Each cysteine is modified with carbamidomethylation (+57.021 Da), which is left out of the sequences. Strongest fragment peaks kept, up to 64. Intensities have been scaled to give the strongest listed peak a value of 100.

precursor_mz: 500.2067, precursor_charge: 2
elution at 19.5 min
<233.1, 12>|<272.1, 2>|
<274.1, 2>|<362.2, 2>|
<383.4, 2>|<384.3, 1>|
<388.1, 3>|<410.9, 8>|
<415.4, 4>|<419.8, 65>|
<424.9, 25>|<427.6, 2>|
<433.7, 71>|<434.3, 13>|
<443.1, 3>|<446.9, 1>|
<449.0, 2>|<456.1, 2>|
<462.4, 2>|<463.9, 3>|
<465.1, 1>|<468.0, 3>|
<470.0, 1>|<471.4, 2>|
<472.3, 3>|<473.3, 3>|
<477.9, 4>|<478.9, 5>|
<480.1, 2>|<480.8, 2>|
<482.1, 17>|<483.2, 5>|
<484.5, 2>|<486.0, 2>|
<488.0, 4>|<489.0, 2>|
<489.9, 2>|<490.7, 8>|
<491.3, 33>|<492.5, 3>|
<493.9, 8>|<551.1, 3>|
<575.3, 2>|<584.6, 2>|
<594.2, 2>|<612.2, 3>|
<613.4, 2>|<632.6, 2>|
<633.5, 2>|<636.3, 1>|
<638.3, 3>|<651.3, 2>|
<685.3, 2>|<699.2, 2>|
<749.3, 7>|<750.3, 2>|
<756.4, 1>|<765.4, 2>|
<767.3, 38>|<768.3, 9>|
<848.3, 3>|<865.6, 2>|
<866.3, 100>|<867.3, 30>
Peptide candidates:
#1 SYHYSEVD: 0.99
Modifications: none | Molecular formula: C44H58N10O17 | Theoretical neutral mass: 998.3981 Da | Intensity explained: 60% | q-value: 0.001
Peaks accounted for: 233.1 is y2 or b2-H2O; 388.1 is b3; 424.9 is b7-H2O++; 433.7 is b7++; 491.3 is parent-H2O++; 551.1 is b4; 594.2 is y5-H2O; 612.2 is y5; 613.4 is y5 M+1; 638.3 is b5; 767.3 is b6; 768.3 is b6 M+1; 848.3 is b7-H2O; 866.3 is b7; 867.3 is b7 M+1

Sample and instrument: MS instrument: Orbitrap Fusion ETD | fragmentation: CID. Fragment tolerance: 0.5 m/z. No biological sample was used; the peptides were synthesised.